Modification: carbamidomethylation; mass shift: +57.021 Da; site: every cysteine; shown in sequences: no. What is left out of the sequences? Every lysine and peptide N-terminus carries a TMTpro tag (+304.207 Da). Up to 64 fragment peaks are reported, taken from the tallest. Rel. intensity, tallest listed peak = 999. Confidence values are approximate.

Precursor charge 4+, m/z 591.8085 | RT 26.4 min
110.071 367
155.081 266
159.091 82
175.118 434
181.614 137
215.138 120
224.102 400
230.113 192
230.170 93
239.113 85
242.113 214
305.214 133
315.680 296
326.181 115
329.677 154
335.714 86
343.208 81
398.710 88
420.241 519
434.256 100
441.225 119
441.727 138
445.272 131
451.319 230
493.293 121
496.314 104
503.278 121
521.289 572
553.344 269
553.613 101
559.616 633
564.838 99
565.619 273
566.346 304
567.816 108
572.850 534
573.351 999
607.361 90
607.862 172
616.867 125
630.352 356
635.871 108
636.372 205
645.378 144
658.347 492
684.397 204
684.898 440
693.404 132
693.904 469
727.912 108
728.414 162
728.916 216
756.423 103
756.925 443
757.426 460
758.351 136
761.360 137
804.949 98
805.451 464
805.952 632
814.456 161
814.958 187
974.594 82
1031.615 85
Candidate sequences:
1. DTHPGS[Phospho]PGSPGPALRPLPAR - 50%
2. DTHPGSPGS[Phospho]PGPALRPLPAR - 45%
The fragments leave the site open.
Protein match: Zinc finger protein 444 (ZNF444, Q8N0Y2)
Ions assigned under the best match:
110.071  imm H
175.118  y1
224.102  int PGS-H2O
242.113  int PGS
305.214  cleaved tag
326.181  y3-NH3
329.677  b3²⁺
343.208  y3
420.241  b1
441.225  b6-H3PO4²⁺
493.293  a2
503.278  b2-H2O
521.289  b2
553.344  y5
572.850  y11²⁺
607.361  y12-H2O²⁺
630.352  a3
635.871  y13-H2O²⁺
658.347  b3
684.397  y14-H2O²⁺
693.404  y14²⁺
727.912  y15-H3PO4²⁺
728.414  y15-H3PO4²⁺ iso1
728.916  y15-H3PO4²⁺ iso2
756.423  y16-H3PO4²⁺
804.949  y17-H3PO4²⁺

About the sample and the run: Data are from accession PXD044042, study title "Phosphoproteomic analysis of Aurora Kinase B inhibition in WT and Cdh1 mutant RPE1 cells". The analysed material came from Homo sapiens. Sample details: strain: RPE1; material: cells; tmt mix: wild type and Cdh1 mutant, barasertib and untreated. The digesting enzyme was trypsin. The mass spectrometer used was Orbitrap Eclipse, with HCD as the fragmentation method.